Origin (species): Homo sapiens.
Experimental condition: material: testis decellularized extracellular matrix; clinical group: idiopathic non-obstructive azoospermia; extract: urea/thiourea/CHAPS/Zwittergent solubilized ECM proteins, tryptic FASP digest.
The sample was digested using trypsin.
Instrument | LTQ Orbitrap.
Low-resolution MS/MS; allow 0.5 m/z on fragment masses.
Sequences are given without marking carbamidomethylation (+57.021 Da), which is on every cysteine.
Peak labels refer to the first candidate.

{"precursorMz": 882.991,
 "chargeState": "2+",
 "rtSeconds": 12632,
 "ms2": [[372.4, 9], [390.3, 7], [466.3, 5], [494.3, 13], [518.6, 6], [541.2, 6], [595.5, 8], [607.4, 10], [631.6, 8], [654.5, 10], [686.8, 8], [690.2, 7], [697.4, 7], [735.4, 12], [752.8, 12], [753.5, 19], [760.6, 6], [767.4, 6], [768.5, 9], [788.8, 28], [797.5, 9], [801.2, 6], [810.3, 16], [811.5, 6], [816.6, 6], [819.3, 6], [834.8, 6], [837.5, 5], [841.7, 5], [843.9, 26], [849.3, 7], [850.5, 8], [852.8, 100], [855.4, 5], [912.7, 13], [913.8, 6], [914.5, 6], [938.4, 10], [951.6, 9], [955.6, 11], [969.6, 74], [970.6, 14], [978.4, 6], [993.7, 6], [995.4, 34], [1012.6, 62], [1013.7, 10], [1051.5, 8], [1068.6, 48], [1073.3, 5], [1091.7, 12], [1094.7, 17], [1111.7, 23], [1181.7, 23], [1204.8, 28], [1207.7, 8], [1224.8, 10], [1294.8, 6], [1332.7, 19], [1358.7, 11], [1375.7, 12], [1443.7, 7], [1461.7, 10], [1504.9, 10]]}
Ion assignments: none
Match: unknown
Observed mass: 1763.967 Da